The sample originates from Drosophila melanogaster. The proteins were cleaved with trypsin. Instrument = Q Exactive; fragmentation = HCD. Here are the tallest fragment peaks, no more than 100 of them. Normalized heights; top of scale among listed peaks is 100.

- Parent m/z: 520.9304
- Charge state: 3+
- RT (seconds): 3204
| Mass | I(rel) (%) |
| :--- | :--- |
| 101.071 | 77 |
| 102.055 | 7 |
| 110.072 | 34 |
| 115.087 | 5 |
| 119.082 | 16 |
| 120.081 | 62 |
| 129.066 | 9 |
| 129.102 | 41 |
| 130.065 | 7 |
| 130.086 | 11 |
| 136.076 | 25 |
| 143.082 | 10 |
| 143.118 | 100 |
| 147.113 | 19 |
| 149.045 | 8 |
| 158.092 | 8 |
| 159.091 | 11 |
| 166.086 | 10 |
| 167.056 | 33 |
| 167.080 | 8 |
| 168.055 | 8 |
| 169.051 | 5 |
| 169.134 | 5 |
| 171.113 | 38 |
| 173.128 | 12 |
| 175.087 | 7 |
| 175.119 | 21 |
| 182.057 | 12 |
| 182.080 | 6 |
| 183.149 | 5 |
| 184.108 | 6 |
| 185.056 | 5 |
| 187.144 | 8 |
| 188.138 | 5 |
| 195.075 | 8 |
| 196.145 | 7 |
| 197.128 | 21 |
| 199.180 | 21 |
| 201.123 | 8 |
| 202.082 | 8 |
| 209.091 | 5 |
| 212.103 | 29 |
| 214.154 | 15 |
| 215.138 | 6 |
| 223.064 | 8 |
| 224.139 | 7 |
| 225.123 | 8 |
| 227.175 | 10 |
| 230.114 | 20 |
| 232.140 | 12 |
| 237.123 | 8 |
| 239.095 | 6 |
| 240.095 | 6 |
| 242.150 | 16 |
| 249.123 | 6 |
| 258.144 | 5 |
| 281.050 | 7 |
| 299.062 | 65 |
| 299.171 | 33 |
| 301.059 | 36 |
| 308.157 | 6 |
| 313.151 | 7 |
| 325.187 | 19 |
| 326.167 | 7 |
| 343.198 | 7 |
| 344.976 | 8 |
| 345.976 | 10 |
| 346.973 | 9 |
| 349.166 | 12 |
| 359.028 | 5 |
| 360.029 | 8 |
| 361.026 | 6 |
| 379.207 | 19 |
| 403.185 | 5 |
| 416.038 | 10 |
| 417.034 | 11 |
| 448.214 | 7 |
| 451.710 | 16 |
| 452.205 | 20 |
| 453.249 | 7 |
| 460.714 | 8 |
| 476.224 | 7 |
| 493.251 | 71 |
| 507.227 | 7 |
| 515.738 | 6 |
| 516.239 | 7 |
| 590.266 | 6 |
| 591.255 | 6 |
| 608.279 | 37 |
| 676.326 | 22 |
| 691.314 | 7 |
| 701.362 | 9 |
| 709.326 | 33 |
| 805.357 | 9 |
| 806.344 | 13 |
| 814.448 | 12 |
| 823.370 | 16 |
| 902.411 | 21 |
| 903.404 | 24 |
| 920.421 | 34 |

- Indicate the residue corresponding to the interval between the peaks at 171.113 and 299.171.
  gap=128.058; residue=glutamine (Q); residue mass=128.059

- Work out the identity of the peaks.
  imm Q	101.07
imm F	120.08
a2	143.12
y1-NH3	158.09
b2	171.11
y1	175.12
internal PN-CO	184.11
internal LT-CO	187.14
internal LT-H2O	197.13
internal PN	212.10
internal LQ-CO	214.15
internal LT	215.14
internal TQ	230.11
y2	232.14
internal LQ	242.15
b3	299.17
internal PNT	313.15
internal QLT-H2O	325.19
internal QLT	343.20
y3	379.21
y7-H2O^2+	403.19
y8-H2O^2+	451.71
y8-NH3^2+	452.21
y8^2+	460.71
y4-NH3	476.22
y4	493.25
y9-H2O^2+	515.74
y9-H2O^2+ M+1	516.24
y5-NH3	591.26
y5	608.28
y6-H2O	691.31
y6	709.33
y7-H2O	805.36
y7-NH3	806.34
y7	823.37
y8-H2O	902.41
y8-NH3	903.40
y8	920.42

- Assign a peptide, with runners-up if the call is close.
  GLQLTQPNTN[Deamidated]NFGR
Est. probability: 0.99
Competing matches: none

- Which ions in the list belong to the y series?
  y1, y2, y3, y4, y5, y6, y7 and y8.